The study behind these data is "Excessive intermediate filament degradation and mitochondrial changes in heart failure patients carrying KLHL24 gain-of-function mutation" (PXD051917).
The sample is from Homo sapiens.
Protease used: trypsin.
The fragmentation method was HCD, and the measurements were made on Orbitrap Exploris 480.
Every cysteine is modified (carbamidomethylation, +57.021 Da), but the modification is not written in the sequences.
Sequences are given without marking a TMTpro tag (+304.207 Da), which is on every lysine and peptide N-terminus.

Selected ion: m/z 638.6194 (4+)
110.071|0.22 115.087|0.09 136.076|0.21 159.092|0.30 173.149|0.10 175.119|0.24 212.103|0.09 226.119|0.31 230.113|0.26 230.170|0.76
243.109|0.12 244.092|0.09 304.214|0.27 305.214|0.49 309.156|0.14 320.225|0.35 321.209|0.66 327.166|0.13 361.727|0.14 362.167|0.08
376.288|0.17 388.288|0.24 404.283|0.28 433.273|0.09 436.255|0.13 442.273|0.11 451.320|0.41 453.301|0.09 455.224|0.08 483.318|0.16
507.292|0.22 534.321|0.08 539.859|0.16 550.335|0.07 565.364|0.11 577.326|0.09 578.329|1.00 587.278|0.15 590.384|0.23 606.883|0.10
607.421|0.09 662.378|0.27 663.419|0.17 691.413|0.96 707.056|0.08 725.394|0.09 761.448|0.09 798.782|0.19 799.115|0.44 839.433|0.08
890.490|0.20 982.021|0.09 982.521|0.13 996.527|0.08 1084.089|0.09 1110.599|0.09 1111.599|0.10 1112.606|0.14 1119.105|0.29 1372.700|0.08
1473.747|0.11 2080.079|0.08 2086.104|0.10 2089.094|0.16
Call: VKELTYQTEEDRK, 99%
Mods: only the fixed ones
Calculated mass: 2550.4475 Da
Error: +0.4 ppm
Backbone bonds with an ion: 7 of 12
Peak identities: Y immonium 136.076, y(2)++ 304.214, whole tag 305.214, y(3)++ 361.727, a(1)+ 376.288, b(1)+ 404.283, y(1)+ 451.320, b(3)++ 483.318, b(4)++ 539.859, b(5)++ 590.384, y(2)+ 607.421, y(8)+ 1372.700, y(9)+ 1473.747